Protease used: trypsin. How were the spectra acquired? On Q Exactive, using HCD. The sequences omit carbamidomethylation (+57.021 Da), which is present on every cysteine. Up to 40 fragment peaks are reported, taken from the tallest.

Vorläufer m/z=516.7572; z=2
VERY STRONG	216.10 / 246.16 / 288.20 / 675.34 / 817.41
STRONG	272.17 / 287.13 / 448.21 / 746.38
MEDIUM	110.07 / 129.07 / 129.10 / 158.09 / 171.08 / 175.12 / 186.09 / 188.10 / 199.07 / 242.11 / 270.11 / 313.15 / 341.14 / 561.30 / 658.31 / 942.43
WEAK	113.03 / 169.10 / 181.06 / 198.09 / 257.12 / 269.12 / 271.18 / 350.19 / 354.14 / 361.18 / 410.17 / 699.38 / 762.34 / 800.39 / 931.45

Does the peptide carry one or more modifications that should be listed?
None to report.

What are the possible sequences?
TNAANLSDAR
Match confidence: firm, 99%

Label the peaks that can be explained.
[(817.41, "y8"), (675.34, "y6"), (216.10, "b2"), (246.16, "y2"), (746.38, "y7"), (287.13, "b3"), (448.21, "y4"), (561.30, "y5"), (175.12, "y1"), (658.31, "y6-NH3"), (158.09, "y1-NH3"), (270.11, "b3-NH3"), (199.07, "b2-NH3"), (188.10, "a2"), (341.14, "b4-NH3"), (186.09, "internal-NA"), (361.18, "y3"), (931.45, "y9"), (269.12, "b3-H2O"), (257.12, "internal-NAA"), (198.09, "b2-H2O"), (800.39, "y8-NH3")]